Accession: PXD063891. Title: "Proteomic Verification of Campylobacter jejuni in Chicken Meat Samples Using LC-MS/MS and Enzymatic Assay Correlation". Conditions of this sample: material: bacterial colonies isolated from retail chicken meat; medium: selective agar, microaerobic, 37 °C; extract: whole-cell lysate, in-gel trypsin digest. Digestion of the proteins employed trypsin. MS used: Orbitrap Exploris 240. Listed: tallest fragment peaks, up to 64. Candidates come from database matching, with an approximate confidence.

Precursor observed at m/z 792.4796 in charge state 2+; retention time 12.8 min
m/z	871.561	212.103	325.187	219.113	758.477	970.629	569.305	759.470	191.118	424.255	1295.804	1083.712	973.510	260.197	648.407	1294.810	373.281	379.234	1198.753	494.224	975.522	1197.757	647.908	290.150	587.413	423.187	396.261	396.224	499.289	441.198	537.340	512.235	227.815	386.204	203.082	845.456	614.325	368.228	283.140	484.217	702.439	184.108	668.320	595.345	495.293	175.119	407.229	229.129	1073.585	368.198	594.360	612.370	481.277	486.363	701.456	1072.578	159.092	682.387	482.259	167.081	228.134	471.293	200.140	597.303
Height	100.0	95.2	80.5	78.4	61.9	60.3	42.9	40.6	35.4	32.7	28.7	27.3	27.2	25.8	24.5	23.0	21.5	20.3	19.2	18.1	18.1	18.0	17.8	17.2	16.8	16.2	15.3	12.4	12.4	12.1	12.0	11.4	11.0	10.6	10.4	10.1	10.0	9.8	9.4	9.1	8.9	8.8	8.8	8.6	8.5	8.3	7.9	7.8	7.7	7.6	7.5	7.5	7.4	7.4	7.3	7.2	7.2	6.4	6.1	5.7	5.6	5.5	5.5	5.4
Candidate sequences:
1. FAAPNLVLGNTIILK: 99%
Mass error: -0.0 ppm
Explained intensity: 69%
Bonds covered: 12 of 14
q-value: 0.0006
Measured neutral mass: 1582.945 Da
Order not shown by the fragments: F1-A2, L14-K15
Annotated peaks:
mz,ion
184.108,PN-CO internal
191.118,a2
200.140,NL-CO internal
212.103,PN internal
219.113,b2
228.134,NL internal
260.197,y2
283.140,APN internal
290.150,b3
325.187,PNL internal
373.281,y3
386.204,LGNT internal
396.224,APNL internal
424.255,PNLV internal
484.217,b5-NH3
486.363,y4
537.340,PNLVL internal
587.413,y5
594.360,PNLVLG internal
597.303,b6-NH3
614.325,b6
647.908,y12 2+
648.407,y12 2+ 13C
701.456,y6
758.477,y7
871.561,y8
970.629,y9
1083.712,y10
1197.757,y11
1198.753,y11 13C
1294.810,y12
1295.804,y12 13C